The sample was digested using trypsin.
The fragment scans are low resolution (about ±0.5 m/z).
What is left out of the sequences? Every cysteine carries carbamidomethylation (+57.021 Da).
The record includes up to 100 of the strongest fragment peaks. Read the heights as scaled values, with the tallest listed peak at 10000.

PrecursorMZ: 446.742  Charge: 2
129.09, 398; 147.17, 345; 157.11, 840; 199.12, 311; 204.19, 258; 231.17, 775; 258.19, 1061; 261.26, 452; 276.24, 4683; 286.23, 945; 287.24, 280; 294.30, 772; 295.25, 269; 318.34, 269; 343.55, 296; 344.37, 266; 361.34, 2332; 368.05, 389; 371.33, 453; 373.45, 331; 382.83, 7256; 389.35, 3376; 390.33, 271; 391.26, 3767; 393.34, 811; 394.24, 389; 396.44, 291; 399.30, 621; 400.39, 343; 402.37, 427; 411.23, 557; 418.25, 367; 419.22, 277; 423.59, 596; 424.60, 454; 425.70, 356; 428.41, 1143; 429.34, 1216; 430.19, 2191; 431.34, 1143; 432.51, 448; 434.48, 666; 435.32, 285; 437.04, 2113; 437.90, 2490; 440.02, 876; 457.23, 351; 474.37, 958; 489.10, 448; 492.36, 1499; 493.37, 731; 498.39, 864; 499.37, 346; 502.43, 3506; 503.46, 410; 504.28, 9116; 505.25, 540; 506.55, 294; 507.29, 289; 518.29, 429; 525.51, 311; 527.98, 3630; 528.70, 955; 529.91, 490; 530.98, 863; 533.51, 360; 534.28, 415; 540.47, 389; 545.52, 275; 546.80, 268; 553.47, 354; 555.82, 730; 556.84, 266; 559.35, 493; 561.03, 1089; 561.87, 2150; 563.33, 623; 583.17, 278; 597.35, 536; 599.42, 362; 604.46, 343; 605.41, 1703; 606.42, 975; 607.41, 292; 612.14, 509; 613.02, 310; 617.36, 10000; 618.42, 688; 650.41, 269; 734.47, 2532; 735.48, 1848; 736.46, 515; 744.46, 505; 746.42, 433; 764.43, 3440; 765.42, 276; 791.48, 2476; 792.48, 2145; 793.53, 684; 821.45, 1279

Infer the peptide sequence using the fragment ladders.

Given a precursor m/z of 446.742 and a charge of 2+, the neutral mass equals 891.469 Da.

Reading from the C-terminal end, the y series starts at water plus a proton (19.018):
y1 147.17: +128.15 = K/Q
y2 276.24: +129.07 = E
y3 391.26: +115.02 = D
y4 504.28: +113.02 = L/I
y5 617.36: +113.08 = L/I
y6 764.43: +147.07 = F
y7 821.45: +57.02 = G
MH+ minus the last y ion: 71.03 = A

b ions read from the N-terminal end; the starting point is a proton (1.007):
b 129.09: +128.08 = possibly K/Q, or A + G
b 389.35: +260.26 = possibly E + M, or F + L/I, or L/I + M(+15.99), or P + Y
b 502.43: +113.08 = L/I
Difference between MH+ less water and the last b ion: 372.04 = maybe W + W

The assignment is AGFLLDEK, and calculation gives its mass as 891.470 Da. The steps do not tell L from I or K from Q, so the letters chosen there are not shown by the ladders.

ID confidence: 99%
Annotated peaks:
ion	m/z
y1	147.17
y2	276.24
y3	391.26
y4	504.28
y5	617.36
y6	764.43
y6++	382.83
y7	821.45
b2	129.09
b4	389.35
b5	502.43
b4-H2O	371.33
a5	474.37
b3-H2O or y2-H2O	258.19
precursor-H2O++	437.90
b4 isotope	390.33
b5 isotope	503.46
y4 isotope	505.25
y5 isotope	618.42
y6 isotope	765.42